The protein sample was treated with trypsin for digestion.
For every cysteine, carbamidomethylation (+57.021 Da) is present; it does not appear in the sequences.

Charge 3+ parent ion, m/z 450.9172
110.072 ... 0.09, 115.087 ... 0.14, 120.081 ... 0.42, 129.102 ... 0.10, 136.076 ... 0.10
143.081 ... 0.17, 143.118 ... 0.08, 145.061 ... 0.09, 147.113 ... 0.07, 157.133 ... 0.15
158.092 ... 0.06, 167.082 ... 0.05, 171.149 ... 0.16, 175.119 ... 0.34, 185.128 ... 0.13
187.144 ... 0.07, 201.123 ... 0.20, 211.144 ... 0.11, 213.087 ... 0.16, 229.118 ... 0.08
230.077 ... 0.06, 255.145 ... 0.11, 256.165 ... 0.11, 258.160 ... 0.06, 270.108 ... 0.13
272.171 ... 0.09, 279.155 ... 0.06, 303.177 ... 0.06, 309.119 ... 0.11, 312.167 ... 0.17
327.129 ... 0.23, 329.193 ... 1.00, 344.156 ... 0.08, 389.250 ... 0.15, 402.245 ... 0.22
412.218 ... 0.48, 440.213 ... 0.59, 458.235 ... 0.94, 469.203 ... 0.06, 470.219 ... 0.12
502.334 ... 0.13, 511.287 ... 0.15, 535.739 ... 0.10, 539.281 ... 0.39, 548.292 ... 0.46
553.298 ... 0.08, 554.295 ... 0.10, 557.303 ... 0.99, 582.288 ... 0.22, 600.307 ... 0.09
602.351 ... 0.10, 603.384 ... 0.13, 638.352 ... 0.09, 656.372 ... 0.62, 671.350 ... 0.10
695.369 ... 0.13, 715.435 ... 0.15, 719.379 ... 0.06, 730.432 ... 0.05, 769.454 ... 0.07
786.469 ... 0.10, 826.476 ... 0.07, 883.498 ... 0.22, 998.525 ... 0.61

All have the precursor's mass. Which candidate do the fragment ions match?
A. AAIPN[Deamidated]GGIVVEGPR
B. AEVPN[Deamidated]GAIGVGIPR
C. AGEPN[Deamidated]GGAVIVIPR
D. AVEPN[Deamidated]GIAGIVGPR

Answer: A, AAIPN[Deamidated]GGIVVEGPR. How many b and y ions match? 16 for A, 2 for B, 2 for C and 3 for D.

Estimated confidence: 98%
Explained peaks:
| m/z | ion |
|---|---|
| 175.12 | y1 +R |
| 272.17 | y2 +P |
| 329.19 | y3 +G |
| 458.24 | y4 +E |
| 557.30 | y5 +V |
| 279.16 | y5 2+ |
| 656.37 | y6 +V |
| 769.45 | y7 +I |
| 826.48 | y8 +G |
| 883.50 | y9 +G |
| 998.53 | y10 +N[Deamidated] |
| 548.29 | y11 2+ +P |
| 143.08 | b2 +AA |
| 256.17 | b3 +I |
| 582.29 | b7 |
| 695.37 | b8 +I |
| 158.09 | y1-NH3 |
| 255.15 | y2-NH3 |
| 312.17 | y3-NH3 |
| 539.28 | y11-H2O 2+ |
| 115.09 | a2 |
| 554.30 | a7 |
| 157.13 | internal AI-CO |
| 185.13 | internal AI |
| 201.12 | internal VE-CO |
| 211.14 | internal IP |
| 213.09 | internal PN[Deamidated] |
| 229.12 | internal VE |
| 230.08 | internal N[Deamidated]GG |
| 270.11 | internal PN[Deamidated]G |
| 327.13 | internal PN[Deamidated]GG |
| 440.21 | internal PN[Deamidated]GGI |